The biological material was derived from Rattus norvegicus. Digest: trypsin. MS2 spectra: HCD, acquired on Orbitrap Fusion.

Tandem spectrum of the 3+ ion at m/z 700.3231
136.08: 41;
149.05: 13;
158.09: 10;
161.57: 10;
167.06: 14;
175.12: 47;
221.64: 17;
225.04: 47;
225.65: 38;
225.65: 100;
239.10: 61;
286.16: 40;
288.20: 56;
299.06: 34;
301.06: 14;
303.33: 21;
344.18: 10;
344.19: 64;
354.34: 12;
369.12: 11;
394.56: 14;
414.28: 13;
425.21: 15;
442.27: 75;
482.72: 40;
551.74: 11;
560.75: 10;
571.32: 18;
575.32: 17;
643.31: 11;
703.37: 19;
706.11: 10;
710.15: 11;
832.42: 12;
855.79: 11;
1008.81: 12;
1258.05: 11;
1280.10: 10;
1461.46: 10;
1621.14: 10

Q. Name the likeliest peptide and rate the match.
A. (tmtpro)-HEYDDSSEEQSAEIR
Estimated probability: 0.99
Alternatives: none

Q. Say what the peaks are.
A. 136.08 [immonium Y] | 158.09 [y1-NH3] | 175.12 [y1] | 221.64 [b1^2] | 286.16 [b2^2] | 288.20 [y2] | 414.28 [a1] | 425.21 [b4^2] | 442.27 [b1] | 482.72 [b5^2] | 560.75 [b7-H2O^2] | 571.32 [b2] | 575.32 [y5] | 703.37 [y6] | 832.42 [y7]

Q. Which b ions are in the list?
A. b1, b2, b4 and b5.

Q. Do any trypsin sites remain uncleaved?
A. None were missed.